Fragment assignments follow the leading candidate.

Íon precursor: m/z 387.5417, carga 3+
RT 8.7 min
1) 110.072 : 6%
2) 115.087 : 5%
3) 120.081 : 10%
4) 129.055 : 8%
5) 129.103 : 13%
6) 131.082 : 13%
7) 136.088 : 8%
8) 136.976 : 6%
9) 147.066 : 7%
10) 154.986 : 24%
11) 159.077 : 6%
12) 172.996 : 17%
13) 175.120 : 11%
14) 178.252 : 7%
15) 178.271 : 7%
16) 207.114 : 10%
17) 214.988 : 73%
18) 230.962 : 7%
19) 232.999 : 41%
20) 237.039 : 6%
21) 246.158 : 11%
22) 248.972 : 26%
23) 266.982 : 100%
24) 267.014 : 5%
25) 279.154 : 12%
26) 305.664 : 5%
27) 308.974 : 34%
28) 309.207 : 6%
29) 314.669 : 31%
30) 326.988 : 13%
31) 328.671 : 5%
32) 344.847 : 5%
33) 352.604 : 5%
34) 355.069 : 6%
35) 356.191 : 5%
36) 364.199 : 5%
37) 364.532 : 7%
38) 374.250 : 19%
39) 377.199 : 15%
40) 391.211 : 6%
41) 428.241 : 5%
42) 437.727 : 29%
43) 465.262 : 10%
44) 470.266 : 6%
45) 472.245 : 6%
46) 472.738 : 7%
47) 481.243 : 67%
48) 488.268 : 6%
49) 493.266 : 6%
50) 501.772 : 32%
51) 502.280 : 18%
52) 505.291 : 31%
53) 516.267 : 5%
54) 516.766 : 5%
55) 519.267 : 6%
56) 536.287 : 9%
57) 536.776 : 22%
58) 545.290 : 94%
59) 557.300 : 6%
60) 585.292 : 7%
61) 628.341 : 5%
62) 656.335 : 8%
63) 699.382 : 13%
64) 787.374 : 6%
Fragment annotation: 374.250 [y3], 505.291 [y4], 699.382 [y6], 428.241 [y7^2], 501.772 [y8^2], 545.290 [y9^2], 159.077 [b2], 519.267 [b5], 656.335 [b6], 328.671 [b6^2], 787.374 [b7], 129.103 [y1-H2O], 488.268 [y4-NH3], 493.266 [y8-NH3^2], 536.287 [y9-H2O^2], 536.776 [y9-NH3^2], 131.082 [a2], 391.211 [int(SFR)], 110.072 [imm(H)], 120.081 [imm(F)]
Likeliest peptide: ASFRGHMARK (99%)
Modified residues: none; Molecular formula: C49H81N19O12S; Calculated monoisotopic mass: 1159.6033 Da; Bonds covered: 7 of 9; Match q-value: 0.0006

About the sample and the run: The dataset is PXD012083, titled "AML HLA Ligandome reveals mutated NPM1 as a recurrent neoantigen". The sample was taken from Homo sapiens. Experimental condition: clinical group: acute myeloid leukemia; extract: HLA-bound peptides (immunoprecipitation). The peptides were not produced by a protease digestion step. Ion dissociation was performed by HCD.